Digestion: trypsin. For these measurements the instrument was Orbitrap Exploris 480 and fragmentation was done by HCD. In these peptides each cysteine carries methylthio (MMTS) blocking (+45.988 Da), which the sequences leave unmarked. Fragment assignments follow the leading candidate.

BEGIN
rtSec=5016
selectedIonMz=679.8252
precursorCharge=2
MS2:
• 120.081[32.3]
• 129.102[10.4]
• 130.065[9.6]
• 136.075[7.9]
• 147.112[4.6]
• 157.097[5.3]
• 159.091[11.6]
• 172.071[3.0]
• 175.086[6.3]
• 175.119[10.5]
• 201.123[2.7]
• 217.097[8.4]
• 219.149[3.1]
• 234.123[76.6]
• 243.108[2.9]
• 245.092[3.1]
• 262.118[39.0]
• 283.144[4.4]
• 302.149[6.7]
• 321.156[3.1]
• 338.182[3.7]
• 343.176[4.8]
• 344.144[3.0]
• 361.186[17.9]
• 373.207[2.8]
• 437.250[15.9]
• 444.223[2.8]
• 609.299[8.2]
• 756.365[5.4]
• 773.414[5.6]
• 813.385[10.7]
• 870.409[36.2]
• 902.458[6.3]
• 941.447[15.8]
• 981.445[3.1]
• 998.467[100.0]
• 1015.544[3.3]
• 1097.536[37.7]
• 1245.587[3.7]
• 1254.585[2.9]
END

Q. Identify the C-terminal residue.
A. That is arginine (R).

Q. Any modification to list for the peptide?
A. No, none.

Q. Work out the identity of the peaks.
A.
ion	m/z
y1+ +R	175.119
y2+ +Y	338.182
y3+ +V	437.250
y5+ +GD	609.299
y6+ +F	756.365
y7+ +G	813.385
y8+ +G	870.409
y9+ +A	941.447
y10+ +G	998.467
y11+ +V	1097.536
b2+ +NF	262.118
b3+ +V	361.186
y2-NH3+	321.156
y10-NH3+	981.445
b2-NH3+	245.092
b3-H2O+	343.176
a2+	234.123
internal VG-CO	129.102
internal VG	157.097
internal GAGG	243.108
imm F	120.081
imm Y	136.075

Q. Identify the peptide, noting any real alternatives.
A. NFVGAGGFGDVYR (near certain, 99%)